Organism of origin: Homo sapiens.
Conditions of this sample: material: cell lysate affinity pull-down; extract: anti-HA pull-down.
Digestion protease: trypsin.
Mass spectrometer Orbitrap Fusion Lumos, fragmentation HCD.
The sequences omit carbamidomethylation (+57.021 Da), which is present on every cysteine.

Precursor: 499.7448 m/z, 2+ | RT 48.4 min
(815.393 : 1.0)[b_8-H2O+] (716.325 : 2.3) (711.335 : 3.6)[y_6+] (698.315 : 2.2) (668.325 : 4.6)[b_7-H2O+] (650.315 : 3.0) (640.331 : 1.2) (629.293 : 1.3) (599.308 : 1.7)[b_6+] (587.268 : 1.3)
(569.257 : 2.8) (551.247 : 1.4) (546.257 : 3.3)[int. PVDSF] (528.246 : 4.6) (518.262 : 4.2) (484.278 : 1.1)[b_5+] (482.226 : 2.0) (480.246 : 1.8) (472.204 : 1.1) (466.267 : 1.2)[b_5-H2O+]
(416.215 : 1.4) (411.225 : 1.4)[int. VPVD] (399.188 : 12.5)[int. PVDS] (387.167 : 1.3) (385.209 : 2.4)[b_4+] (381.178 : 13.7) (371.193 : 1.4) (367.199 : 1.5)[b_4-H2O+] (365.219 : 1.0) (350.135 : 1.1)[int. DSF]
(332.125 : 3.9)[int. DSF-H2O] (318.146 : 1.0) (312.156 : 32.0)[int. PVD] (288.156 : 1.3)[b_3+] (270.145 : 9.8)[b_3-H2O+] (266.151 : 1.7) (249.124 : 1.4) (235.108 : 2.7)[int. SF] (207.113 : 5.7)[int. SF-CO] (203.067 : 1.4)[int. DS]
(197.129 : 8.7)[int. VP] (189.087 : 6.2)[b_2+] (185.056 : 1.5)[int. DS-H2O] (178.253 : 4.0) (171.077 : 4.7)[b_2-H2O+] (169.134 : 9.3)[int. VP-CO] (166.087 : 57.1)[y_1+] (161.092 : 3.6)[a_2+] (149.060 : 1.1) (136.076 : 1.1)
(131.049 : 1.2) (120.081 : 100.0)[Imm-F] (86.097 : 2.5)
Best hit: TSVPVDSFF (firm, 99%)
Modified residues: none | Formula: C47H67N9O15 | Monoisotopic mass: 997.4757 Da | Matched intensity: 82% | Backbone bonds with an ion: 6 of 8 | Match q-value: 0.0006 | Source protein: Acyl-CoA dehydrogenase family member 10 (ACAD10, Q6JQN1) | Location: 115-123 | Residues the ladder does not order: T1-S2, S7-F8